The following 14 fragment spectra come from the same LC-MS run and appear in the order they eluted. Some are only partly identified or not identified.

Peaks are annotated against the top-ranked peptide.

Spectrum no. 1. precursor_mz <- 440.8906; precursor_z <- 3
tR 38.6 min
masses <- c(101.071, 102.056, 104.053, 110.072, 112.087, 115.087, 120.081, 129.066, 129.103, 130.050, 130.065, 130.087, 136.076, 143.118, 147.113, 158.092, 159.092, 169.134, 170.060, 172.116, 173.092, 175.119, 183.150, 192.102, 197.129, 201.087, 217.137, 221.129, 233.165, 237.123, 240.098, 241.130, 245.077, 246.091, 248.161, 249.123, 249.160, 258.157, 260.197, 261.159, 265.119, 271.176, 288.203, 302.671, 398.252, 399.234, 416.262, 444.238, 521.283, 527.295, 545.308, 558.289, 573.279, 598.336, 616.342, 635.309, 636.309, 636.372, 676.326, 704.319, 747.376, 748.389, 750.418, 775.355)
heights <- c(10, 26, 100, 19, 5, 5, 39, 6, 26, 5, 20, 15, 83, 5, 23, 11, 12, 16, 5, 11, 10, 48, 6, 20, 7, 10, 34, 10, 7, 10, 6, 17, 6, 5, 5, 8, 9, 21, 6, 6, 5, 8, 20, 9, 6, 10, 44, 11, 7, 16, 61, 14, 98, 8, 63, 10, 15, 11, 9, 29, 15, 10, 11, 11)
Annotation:
| m/z | ion |
|---|---|
| 175.12 | y1 +R |
| 288.20 | y2 +L |
| 416.26 | y3 +Q |
| 545.31 | y4 +E |
| 616.34 | y5 +A |
| 747.38 | y6 +M |
| 258.16 | b2 +TR |
| 444.24 | b3 +W |
| 573.28 | b4 +E |
| 704.32 | b5 +M |
| 775.36 | b6 +A |
| 158.09 | y1-NH3 |
| 271.18 | y2-NH3 |
| 398.25 | y3-H2O |
| 399.23 | y3-NH3 |
| 527.30 | y4-H2O |
| 598.34 | y5-H2O |
| 241.13 | b2-NH3 |
| 676.33 | a5 |
| 173.09 | AE-CO internal |
| 201.09 | AE internal |
| 101.07 | Imm-Q |
| 102.06 | Imm-E |
| 104.05 | Imm-M |
| 112.09 | Imm-R-NH3 |
| 159.09 | Imm-W |
Peptide matches:
* TRWEMAEQLR at M+1 - 0.99
Elemental formula: C56H90N18O17S
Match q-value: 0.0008
Observed mass: 1319.650 Da (M+1 peak)

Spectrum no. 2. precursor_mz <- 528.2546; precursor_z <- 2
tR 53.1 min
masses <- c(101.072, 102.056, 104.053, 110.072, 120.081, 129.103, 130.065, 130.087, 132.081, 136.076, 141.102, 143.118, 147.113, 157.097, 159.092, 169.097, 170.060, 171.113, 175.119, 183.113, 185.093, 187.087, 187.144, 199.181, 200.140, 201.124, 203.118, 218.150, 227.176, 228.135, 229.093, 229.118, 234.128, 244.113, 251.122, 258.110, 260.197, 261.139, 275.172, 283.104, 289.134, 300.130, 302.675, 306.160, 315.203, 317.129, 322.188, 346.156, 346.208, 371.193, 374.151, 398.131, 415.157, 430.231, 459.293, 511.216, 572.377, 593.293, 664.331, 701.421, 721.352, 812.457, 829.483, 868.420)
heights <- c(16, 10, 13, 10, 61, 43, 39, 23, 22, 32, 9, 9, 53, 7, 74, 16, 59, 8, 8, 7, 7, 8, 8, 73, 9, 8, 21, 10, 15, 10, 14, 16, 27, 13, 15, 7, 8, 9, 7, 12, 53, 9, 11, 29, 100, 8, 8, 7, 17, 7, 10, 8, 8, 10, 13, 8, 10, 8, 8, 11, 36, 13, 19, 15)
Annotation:
| m/z | ion |
|---|---|
| 147.11 | y1 +K |
| 218.15 | y2 +A |
| 315.20 | y3 +P |
| 430.23 | y4 +D |
| 593.29 | y5 +Y |
| 664.33 | y6 +A |
| 721.35 | y7 +G |
| 868.42 | y8 +F |
| 129.10 | y1-H2O |
| 130.09 | y1-NH3 |
| 200.14 | y2-H2O |
| 201.12 | y2-NH3 |
| 306.16 | a2 |
| 120.08 | Imm-F |
| 136.08 | Imm-Y |
| 159.09 | Imm-W |
Peptide matches:
* WFGAYDPAK at M+1 - 0.99
Elemental formula: C52H67N11O13
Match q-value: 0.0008
Observed mass: 1054.495 Da (M+1 peak)

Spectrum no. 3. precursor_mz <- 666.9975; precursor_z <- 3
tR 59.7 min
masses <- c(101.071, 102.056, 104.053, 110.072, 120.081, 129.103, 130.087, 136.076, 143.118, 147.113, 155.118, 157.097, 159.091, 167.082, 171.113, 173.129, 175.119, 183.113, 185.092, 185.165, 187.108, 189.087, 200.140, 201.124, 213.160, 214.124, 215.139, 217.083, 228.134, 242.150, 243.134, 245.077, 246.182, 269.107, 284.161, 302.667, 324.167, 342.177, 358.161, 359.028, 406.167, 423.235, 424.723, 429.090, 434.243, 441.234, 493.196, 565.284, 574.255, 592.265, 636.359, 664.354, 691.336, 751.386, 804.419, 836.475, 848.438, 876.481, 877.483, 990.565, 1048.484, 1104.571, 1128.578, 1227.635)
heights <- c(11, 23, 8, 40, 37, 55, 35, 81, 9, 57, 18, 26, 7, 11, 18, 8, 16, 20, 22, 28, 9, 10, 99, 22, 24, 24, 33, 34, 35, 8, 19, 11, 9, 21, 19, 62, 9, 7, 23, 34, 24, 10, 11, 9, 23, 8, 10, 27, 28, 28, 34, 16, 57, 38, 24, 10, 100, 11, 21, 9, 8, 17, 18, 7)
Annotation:
| m/z | ion |
|---|---|
| 147.11 | y1 +K |
| 246.18 | y2 +V |
| 434.24 | y4 +GM |
| 565.28 | y5 +M |
| 664.35 | y6 +V |
| 751.39 | y7 +S |
| 848.44 | y8 +P |
| 424.72 | y8++ |
| 269.11 | b2 +MH |
| 406.17 | b3 +H |
| 493.20 | b4 +S |
| 592.27 | b5 +V |
| 691.34 | b6 +V |
| 804.42 | b7 +L |
| 1048.48 | b9 +ED |
| 129.10 | y1-H2O |
| 130.09 | y1-NH3 |
| 324.17 | y6-NH3++ |
| 574.26 | b5-H2O |
| 284.16 | PSV internal |
| 358.16 | LED internal |
| 423.24 | HSVV internal |
| 102.06 | Imm-E |
| 104.05 | Imm-M |
| 110.07 | Imm-H |
Peptide matches:
* MHHSVVLEDTPSVMGMVK at M+2 - 0.99
Elemental formula: C85H141N23O26S3
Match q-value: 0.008
Observed mass: 1997.971 Da (M+2 peak)

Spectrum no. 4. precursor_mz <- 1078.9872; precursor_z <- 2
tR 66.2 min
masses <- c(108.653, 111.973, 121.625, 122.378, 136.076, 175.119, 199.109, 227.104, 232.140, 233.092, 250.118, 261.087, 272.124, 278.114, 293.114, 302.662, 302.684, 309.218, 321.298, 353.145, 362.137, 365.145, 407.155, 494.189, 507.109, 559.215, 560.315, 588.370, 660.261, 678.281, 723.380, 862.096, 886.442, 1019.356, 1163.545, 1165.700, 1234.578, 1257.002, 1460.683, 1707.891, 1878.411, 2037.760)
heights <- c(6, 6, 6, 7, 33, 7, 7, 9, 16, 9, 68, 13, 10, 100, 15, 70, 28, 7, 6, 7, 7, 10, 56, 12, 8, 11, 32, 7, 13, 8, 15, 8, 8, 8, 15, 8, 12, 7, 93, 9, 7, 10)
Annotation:
| m/z | ion |
|---|---|
| 175.12 | y1 +R |
| 232.14 | y2 +G |
| 560.32 | y6 |
| 723.38 | y7 +Y |
| 886.44 | y8 +Y |
| 1163.55 | y10 +YN |
| 1234.58 | y11 +A |
| 1460.68 | y13 +PE |
| 278.11 | b2 +NY |
| 407.16 | b3 +E |
| 494.19 | b4 +S |
| 261.09 | b2-NH3 |
| 250.12 | a2 |
| 199.11 | TP internal |
| 227.10 | PE internal |
| 293.11 | YE internal |
| 136.08 | Imm-Y |
Peptide matches:
* NYESTTPEAYNYYSGALGR at M+1 - 0.99
Elemental formula: C95H134N24O34
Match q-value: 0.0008
Observed mass: 2155.960 Da (M+1 peak)

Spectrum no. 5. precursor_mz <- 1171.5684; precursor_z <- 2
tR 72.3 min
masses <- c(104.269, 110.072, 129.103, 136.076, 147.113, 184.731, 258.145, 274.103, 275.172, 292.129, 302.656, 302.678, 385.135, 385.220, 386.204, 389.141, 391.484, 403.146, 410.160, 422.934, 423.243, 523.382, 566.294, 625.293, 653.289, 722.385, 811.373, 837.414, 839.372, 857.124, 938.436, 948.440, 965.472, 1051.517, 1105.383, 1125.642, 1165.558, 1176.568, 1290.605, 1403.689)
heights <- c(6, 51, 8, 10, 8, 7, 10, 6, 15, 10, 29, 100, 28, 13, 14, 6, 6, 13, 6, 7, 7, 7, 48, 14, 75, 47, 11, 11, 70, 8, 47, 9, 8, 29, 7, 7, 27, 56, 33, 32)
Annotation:
| m/z | ion |
|---|---|
| 147.11 | y1 +K |
| 275.17 | y2 +Q |
| 566.29 | y4 +YQ |
| 722.39 | y6 +GV |
| 837.41 | y7 +D |
| 965.47 | y8 +Q |
| 1176.57 | y10 +PN |
| 1290.61 | y11 +N |
| 274.10 | b3 +DGT |
| 403.15 | b4 +E |
| 653.29 | b6 +IH |
| 839.37 | b7 +W |
| 1051.52 | b9 +IV |
| 1165.56 | b10 +N |
| 129.10 | y1-H2O |
| 258.15 | y2-NH3 |
| 385.22 | y3-H2O |
| 386.20 | y3-NH3 |
| 948.44 | y8-NH3 |
| 385.14 | b4-H2O |
| 625.29 | a6 |
| 811.37 | a7 |
| 292.13 | YQ internal |
| 110.07 | Imm-H |
| 136.08 | Imm-Y |
Peptide matches:
* DGTEIHWIVNPNQDGVYQQK at M+1 - 0.50
* DGTEIHWVINPNQDGVYQQK at M+1 - 0.45
The order of two neighbouring residues is in doubt.
Observed mass: 2341.122 Da (M+1 peak)

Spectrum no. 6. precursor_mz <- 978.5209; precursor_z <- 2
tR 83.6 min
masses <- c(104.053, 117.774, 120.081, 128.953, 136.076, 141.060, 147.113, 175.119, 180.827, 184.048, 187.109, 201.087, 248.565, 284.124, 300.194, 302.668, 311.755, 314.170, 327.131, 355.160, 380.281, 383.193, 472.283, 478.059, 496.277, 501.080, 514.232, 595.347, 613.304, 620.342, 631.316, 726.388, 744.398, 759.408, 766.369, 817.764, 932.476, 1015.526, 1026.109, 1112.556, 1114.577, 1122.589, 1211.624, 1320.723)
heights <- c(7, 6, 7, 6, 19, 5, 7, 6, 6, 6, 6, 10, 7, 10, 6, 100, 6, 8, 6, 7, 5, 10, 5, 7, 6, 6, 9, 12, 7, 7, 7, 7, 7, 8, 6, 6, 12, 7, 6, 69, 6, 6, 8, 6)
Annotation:
| m/z | ion |
|---|---|
| 147.11 | y1 +K |
| 1015.53 | y9 |
| 1112.56 | y10 +P |
| 1211.62 | y11 +V |
| 201.09 | b2 +EA |
| 314.17 | b3 +I |
| 744.40 | b7 |
| 595.35 | b6-H2O |
| 726.39 | b7-H2O |
| 300.19 | IVS internal |
| 355.16 | PQE internal |
| 104.05 | Imm-M |
Peptide matches:
* EAIVSLMVPQEPDQVATK at M+1 - 0.80
Observed mass: 1955.027 Da (M+1 peak)

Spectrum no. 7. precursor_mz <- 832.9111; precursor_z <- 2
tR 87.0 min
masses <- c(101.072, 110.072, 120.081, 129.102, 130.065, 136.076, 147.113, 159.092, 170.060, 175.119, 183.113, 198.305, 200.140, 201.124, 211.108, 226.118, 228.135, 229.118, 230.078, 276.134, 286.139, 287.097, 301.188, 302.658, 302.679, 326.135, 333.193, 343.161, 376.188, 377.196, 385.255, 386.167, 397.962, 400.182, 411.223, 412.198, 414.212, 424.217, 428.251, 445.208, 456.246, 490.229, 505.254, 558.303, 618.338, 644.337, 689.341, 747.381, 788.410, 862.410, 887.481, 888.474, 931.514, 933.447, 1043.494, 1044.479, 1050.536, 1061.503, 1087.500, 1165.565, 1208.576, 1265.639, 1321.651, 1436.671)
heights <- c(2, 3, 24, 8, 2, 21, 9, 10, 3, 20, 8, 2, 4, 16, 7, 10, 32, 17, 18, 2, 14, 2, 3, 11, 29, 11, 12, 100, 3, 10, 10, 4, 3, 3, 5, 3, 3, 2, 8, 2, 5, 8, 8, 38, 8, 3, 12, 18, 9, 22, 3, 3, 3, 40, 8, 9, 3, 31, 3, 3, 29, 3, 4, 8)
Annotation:
| m/z | ion |
|---|---|
| 175.12 | y1 +R |
| 377.20 | y3 +AM |
| 505.25 | y4 +Q |
| 618.34 | y5 +L |
| 747.38 | y6 +E |
| 862.41 | y7 +D |
| 933.45 | y8 +A |
| 1061.50 | y9 +Q |
| 1208.58 | y10 +F |
| 1321.65 | y11 +L |
| 1436.67 | y12 +D |
| 228.14 | b2 +LN |
| 343.16 | b3 +D |
| 456.25 | b4 +L |
| 1043.49 | y9-H2O |
| 1044.48 | y9-NH3 |
| 211.11 | b2-NH3 |
| 326.14 | b3-NH3 |
| 200.14 | a2 |
| 428.25 | a4 |
| 201.12 | DL-CO internal |
| 229.12 | DL internal |
| 230.08 | ND internal |
| 276.13 | FQ internal |
| 376.19 | DLF internal |
| 490.23 | NDLF internal |
| 101.07 | Imm-Q |
| 120.08 | Imm-F |
Peptide matches:
* LNDLFQADELQAMR at M+1 - 0.99
Elemental formula: C71H114N20O24S
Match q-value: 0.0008
Observed mass: 1663.808 Da (M+1 peak)

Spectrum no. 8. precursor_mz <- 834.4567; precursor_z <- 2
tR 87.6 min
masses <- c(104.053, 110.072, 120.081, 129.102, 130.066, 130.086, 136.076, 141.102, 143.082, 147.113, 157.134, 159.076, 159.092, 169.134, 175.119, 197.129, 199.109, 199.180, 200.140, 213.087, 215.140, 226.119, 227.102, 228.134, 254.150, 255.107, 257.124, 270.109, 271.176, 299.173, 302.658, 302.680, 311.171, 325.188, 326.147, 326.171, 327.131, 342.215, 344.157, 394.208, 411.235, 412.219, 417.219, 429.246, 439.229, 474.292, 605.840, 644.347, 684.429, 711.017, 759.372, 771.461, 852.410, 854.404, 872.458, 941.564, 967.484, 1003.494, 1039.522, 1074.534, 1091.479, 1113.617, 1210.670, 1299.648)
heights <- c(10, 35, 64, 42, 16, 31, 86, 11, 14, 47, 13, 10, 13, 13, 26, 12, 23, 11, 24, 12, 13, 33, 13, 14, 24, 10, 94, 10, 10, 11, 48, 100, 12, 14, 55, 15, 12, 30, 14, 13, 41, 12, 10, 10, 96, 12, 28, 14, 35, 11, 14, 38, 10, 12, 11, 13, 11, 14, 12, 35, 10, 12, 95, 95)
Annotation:
| m/z | ion |
|---|---|
| 147.11 | y1 +K |
| 474.29 | y4 +DIV |
| 684.43 | y6 +PL |
| 771.46 | y7 +S |
| 941.56 | y9 +GL |
| 1113.62 | y11 +GD |
| 1210.67 | y12 +P |
| 605.84 | y12++ |
| 159.08 | b2 +GT |
| 129.10 | y1-H2O |
| 130.09 | y1-NH3 |
| 254.15 | b3-H2O |
| 311.17 | b4-H2O |
| 439.23 | b6-H2O |
| 226.12 | GAP internal |
| 228.13 | IGG internal |
| 270.11 | PGD internal |
| 299.17 | IGGA internal |
| 326.17 | PLD internal |
| 327.13 | PGDG internal |
Peptide matches:
* GTIGGAPGDGLSPLDIVK at M+1 - 0.90
Elemental formula: C73H123N19O25
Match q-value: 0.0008
Observed mass: 1666.899 Da (M+1 peak)

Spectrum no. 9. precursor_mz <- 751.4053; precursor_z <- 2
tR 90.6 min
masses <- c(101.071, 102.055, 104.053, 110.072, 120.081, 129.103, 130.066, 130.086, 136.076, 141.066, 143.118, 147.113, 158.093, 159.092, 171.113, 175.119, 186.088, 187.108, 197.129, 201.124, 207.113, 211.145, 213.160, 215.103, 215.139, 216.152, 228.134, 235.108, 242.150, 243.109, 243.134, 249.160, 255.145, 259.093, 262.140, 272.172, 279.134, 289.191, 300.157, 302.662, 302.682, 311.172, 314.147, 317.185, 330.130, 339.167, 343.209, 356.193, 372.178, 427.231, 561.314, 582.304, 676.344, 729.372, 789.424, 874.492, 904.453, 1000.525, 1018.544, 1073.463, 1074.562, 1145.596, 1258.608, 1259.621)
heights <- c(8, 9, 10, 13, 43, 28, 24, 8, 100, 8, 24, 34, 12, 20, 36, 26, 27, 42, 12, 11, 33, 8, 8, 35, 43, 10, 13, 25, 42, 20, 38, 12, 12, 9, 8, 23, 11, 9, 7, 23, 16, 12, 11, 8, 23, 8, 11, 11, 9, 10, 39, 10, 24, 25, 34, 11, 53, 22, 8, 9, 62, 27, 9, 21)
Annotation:
| m/z | ion |
|---|---|
| 175.12 | y1 +R |
| 272.17 | y2 +P |
| 343.21 | y3 +A |
| 561.31 | y5 +AF |
| 676.34 | y6 +D |
| 789.42 | y7 +I |
| 904.45 | y8 +D |
| 1074.56 | y10 +GI |
| 1145.60 | y11 +A |
| 242.15 | b3 +AGI |
| 356.19 | b4 +N |
| 427.23 | b5 +A |
| 158.09 | y1-NH3 |
| 255.15 | y2-NH3 |
| 339.17 | b4-NH3 |
| 101.07 | a2 |
| 243.11 | NAG internal |
| 300.16 | IDA internal |
| 120.08 | Imm-F |
Peptide matches:
* AGINAGIDIDAFAPR at M+1 - 0.90
Elemental formula: C66H105N19O21
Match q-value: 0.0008
Observed mass: 1500.796 Da (M+1 peak)

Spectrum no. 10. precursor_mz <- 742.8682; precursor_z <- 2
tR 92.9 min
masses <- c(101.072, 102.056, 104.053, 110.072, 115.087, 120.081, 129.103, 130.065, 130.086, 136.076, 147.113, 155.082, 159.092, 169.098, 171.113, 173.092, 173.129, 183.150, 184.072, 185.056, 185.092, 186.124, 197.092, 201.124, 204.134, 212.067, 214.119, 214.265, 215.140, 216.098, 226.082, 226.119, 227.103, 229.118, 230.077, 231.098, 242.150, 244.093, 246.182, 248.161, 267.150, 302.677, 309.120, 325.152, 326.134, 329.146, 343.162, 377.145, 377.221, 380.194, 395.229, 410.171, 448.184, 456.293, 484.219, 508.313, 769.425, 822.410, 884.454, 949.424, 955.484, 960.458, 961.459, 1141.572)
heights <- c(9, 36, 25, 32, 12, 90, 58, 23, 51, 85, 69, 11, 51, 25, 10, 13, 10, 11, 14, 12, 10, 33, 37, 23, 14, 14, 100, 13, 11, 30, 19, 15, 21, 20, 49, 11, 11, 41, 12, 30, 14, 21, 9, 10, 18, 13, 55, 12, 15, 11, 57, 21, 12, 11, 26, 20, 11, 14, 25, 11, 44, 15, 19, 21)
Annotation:
| m/z | ion |
|---|---|
| 147.11 | y1 +K |
| 248.16 | y2 +T |
| 395.23 | y3 +F |
| 508.31 | y4 +I |
| 769.43 | y6 +NF |
| 884.45 | y7 +D |
| 955.48 | y8 +A |
| 1141.57 | y9 +W |
| 214.12 | b2 +VN |
| 343.16 | b3 +E |
| 129.10 | y1-H2O |
| 130.09 | y1-NH3 |
| 377.22 | y3-H2O |
| 197.09 | b2-NH3 |
| 325.15 | b3-H2O |
| 326.13 | b3-NH3 |
| 186.12 | a2 |
| 216.10 | NE-CO internal |
| 226.08 | NE-H2O internal |
| 230.08 | DN internal |
| 244.09 | NE internal |
| 377.15 | DNF internal |
| 448.18 | ADNF internal |
| 102.06 | Imm-E |
| 120.08 | Imm-F |
| 159.09 | Imm-W |
Peptide matches:
* VNEWADNFIFTK at M+1 - 0.99
Elemental formula: C70H98N16O20
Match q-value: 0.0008
Observed mass: 1483.722 Da (M+1 peak)

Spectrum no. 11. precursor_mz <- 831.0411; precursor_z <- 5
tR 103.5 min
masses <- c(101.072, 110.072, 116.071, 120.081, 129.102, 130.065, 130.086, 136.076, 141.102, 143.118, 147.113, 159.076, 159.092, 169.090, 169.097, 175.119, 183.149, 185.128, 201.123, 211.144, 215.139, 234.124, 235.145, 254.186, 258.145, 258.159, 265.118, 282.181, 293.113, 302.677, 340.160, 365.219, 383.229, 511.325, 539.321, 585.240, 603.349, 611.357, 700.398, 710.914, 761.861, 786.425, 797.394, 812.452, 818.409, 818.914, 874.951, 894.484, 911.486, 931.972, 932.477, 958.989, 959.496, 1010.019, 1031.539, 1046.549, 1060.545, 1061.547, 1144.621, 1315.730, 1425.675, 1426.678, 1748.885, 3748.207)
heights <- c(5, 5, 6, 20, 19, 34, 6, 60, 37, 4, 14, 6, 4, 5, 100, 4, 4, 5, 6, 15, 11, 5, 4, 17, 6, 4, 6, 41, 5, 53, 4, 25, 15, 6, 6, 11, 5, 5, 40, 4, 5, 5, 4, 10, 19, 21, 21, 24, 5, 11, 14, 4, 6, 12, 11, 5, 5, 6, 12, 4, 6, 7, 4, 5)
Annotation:
| m/z | ion |
|---|---|
| 147.11 | y1 +K |
| 603.35 | y5 |
| 700.40 | y6 +P |
| 894.48 | y8 +GH |
| 1031.54 | y9 +H |
| 1144.62 | y10 +L |
| 931.97 | y16++ |
| 1010.02 | y18++ +GV |
| 1060.55 | y19++ +T |
| 585.24 | b5 |
| 797.39 | b7 +LV |
| 1425.68 | b12 |
| 761.86 | b13++ +P |
| 818.41 | b14++ +L |
| 1748.89 | b15 +L |
| 874.95 | b15++ |
| 958.99 | b17++ +PA |
| 129.10 | y1-H2O |
| 130.09 | y1-NH3 |
| 234.12 | a2 |
| 258.15 | TGV internal |
| 282.18 | LPA internal |
| 340.16 | PQN internal |
| 383.23 | PAIT internal |
| 539.32 | PAITGV internal |
| 101.07 | Imm-Q |
| 110.07 | Imm-H |
| 120.08 | Imm-F |
| 136.08 | Imm-Y |
| 818.91 | b14++ isotope |
| 932.48 | y16++ isotope |
| 959.50 | b17++ isotope |
| 1426.68 | b12 isotope |
Peptide matches:
* NFDHALVLREDDPLLPAITGVYEQQGILHGHPQNTLK at M+2 - 0.90
Elemental formula: C186H290N52O56
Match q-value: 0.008
Observed mass: 4150.169 Da (M+2 peak)

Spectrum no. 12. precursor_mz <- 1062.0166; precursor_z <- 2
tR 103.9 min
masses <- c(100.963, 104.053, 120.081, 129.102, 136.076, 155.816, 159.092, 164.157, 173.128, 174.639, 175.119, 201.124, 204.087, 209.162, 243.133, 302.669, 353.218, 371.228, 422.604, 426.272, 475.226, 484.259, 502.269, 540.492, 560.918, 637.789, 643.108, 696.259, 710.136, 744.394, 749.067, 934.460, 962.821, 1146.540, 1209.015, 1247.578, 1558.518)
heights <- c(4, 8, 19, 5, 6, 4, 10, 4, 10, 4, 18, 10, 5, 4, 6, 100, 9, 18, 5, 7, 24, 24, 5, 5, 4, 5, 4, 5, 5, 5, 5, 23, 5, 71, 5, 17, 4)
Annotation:
| m/z | ion |
|---|---|
| 175.12 | y1 +R |
| 475.23 | y4 +GQD |
| 934.46 | y9 |
| 1146.54 | y11 +PD |
| 1247.58 | y12 +T |
| 201.12 | b2 +SI |
| 371.23 | b4 +LG |
| 502.27 | b5 +M |
| 744.39 | b7 +IE |
| 353.22 | b4-H2O |
| 484.26 | b5-H2O |
| 173.13 | a2 |
| 243.13 | IE internal |
| 104.05 | Imm-M |
Peptide matches:
* SILGMIEMTPDGTSTIGQDR at M+1 - 0.90
Elemental formula: C87H148N24O33S2
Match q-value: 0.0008
Observed mass: 2122.019 Da (M+1 peak)

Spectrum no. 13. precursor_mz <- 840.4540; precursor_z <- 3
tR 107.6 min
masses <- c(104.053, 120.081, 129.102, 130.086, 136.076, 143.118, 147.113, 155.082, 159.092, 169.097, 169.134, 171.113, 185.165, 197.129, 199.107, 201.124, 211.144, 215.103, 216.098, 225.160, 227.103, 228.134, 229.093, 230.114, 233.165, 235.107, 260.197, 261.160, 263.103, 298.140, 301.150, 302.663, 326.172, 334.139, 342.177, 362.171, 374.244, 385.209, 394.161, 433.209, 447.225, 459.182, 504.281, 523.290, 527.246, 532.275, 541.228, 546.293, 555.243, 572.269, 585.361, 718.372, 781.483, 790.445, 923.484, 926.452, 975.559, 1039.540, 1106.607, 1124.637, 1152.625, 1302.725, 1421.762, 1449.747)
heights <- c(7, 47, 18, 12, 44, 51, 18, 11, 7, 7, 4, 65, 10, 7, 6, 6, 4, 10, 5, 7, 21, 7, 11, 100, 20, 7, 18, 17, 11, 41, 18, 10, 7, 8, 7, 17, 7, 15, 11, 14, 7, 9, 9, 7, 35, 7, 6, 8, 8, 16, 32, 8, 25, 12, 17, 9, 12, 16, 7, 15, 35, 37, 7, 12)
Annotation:
| m/z | ion |
|---|---|
| 147.11 | y1 +K |
| 260.20 | y2 +I |
| 585.36 | y5 +PVE |
| 781.48 | y7 +PV |
| 975.56 | y9 +GH |
| 1106.61 | y10 +M |
| 1302.73 | y12 +PV |
| 171.11 | b2 +AV |
| 385.21 | b4 +VD |
| 532.28 | b5 +F |
| 129.10 | y1-H2O |
| 130.09 | y1-NH3 |
| 143.12 | a2 |
| 504.28 | a5 |
| 326.17 | PVE internal |
| 342.18 | NNL internal |
| 362.17 | VDF internal |
| 459.18 | TENN internal |
| 104.05 | Imm-M |
| 120.08 | Imm-F |
Peptide matches:
* AVVDFITENNLPVMGHPVPVEIK at M+1 - 0.85
Elemental formula: C115H184N28O33S
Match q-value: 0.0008
Observed mass: 2518.340 Da (M+1 peak)

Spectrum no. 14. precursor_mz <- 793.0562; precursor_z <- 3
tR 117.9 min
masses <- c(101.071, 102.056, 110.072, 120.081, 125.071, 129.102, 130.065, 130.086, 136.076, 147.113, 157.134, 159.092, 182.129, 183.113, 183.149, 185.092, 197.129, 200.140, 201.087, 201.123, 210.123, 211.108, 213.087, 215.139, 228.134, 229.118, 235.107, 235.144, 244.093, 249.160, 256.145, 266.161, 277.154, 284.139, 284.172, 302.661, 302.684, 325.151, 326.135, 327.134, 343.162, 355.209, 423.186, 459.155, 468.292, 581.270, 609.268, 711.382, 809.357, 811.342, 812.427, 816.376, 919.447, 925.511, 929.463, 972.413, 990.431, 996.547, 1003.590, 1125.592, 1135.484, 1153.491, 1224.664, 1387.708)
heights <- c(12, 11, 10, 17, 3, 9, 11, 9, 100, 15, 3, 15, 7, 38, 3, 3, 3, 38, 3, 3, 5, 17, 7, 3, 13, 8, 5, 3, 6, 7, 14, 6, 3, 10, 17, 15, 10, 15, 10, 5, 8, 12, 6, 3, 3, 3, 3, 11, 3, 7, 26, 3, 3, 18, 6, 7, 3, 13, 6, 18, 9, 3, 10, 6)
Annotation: no assignments
Peptide matches: unidentified
Observed mass: 2376.147 Da

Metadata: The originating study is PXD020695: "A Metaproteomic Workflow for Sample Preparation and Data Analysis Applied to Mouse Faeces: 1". Enzyme: trypsin. Which instrument and fragmentation? Q Exactive HF and HCD.